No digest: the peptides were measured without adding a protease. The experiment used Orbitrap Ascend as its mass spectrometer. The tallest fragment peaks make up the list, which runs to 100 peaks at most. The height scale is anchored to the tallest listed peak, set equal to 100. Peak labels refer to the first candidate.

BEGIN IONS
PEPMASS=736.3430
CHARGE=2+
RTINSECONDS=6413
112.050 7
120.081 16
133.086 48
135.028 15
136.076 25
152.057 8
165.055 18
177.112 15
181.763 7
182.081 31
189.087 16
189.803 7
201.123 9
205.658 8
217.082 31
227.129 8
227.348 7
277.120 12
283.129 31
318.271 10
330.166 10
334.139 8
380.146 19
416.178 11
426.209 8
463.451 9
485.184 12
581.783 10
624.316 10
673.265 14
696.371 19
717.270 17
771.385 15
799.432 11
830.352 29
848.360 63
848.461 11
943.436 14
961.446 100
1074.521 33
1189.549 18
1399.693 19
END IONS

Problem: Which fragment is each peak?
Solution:
- y1, 182.081
- y2, 283.129
- y5, 624.316
- b4, 485.184
- b7, 848.360
- b8, 961.446
- b9, 1074.521
- b10, 1189.549
- y3-18, 380.146
- b6-18, 717.270
- b7-18, 830.352
- b8-18, 943.436
- internal-SE-28, 189.087
- internal-SL, 201.123
- internal-SE, 217.082
- internal-IDT, 330.166
- immonium Y, 136.076

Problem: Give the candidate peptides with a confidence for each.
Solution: HSEMYSLLIDTY, near certain